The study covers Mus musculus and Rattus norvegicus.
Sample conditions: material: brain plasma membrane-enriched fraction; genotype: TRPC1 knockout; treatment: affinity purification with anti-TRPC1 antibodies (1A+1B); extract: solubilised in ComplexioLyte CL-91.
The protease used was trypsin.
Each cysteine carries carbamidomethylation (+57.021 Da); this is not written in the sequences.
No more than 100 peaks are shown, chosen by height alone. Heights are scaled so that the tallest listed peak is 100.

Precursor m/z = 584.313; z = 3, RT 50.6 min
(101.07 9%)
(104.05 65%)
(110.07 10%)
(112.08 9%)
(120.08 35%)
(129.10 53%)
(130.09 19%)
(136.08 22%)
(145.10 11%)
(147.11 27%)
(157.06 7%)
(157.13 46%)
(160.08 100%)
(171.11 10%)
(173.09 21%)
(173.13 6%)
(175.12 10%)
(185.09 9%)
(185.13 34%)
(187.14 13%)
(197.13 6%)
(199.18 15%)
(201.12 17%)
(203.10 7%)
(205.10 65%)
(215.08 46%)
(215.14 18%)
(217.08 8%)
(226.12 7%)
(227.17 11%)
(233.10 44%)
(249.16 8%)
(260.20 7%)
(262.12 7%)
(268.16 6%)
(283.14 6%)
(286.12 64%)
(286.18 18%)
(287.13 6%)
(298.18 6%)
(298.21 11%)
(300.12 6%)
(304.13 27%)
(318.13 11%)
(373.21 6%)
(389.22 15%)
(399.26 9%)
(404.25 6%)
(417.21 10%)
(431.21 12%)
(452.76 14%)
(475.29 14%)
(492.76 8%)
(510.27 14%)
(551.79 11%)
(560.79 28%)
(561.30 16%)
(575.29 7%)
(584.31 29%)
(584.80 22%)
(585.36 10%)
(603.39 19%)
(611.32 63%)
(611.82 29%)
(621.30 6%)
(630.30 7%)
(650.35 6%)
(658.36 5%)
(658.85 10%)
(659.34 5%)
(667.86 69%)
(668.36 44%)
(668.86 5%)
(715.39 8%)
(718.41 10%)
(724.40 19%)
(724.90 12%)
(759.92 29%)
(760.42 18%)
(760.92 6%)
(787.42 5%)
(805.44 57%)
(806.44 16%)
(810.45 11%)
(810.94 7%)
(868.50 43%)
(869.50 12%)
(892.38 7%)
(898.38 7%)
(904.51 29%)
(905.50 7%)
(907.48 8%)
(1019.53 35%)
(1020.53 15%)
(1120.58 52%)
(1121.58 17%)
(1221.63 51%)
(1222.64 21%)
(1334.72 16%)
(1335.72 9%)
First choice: MTAILTTDVSDKAGSLK, tentative, 50%; alternatively MTAILTTDVSDKAGSIK, tentative, 50%
Mass alone cannot separate the I and L versions.
Measured neutral mass: 1749.917 Da
Peak annotations (best match): [(147.11, "y1 +K"), (260.20, "y2 +L"), (404.25, "y4 +GS"), (475.29, "y5 +A"), (603.39, "y6 +K"), (718.41, "y7 +D"), (805.44, "y8 +S"), (904.51, "y9 +V"), (452.76, "y9 2+"), (1019.53, "y10 +D"), (510.27, "y10 2+"), (1120.58, "y11 +T"), (560.79, "y11 2+"), (1221.63, "y12 +T"), (611.32, "y12 2+"), (1334.72, "y13 +L"), (667.86, "y13 2+"), (724.40, "y14 2+ +I"), (759.92, "y15 2+ +A"), (810.45, "y16 2+ +T"), (233.10, "b2 +MT"), (304.13, "b3 +A"), (417.21, "b4 +I"), (129.10, "y1-H2O"), (130.09, "y1-NH3"), (551.79, "y11-H2O 2+"), (715.39, "y14-H2O 2+"), (215.08, "b2-H2O"), (286.12, "b3-H2O"), (205.10, "a2"), (389.22, "a4"), (584.31, "precursor 3+"), (145.10, "int. TA-CO"), (157.13, "int. AI-CO"), (173.09, "int. TA"), (173.13, "int. SL-CO"), (185.09, "int. TT-H2O"), (185.13, "int. AI"), (187.14, "int. LT-CO"), (197.13, "int. LT-H2O"), (199.18, "int. IL-CO"), (201.12, "int. SL"), (203.10, "int. TT"), (215.14, "int. LT"), (217.08, "int. TD"), (227.17, "int. IL"), (268.16, "int. TAI-H2O"), (286.18, "int. TAI"), (298.21, "int. AIL"), (300.12, "int. TTD-H2O"), (318.13, "int. TTD"), (399.26, "int. TAIL"), (431.21, "int. LTTD"), (104.05, "immonium M"), (287.13, "b3-H2O isotope"), (561.30, "y11 2+ isotope"), (611.82, "y12 2+ isotope"), (668.36, "y13 2+ isotope"), (668.86, "y13 2+ 2nd isotope"), (724.90, "y14 2+ isotope"), (760.42, "y15 2+ isotope"), (760.92, "y15 2+ 2nd isotope"), (806.44, "y8 isotope"), (810.94, "y16 2+ isotope"), (905.50, "y9 isotope"), (1020.53, "y10 isotope"), (1121.58, "y11 isotope"), (1222.64, "y12 isotope"), (1335.72, "y13 isotope")]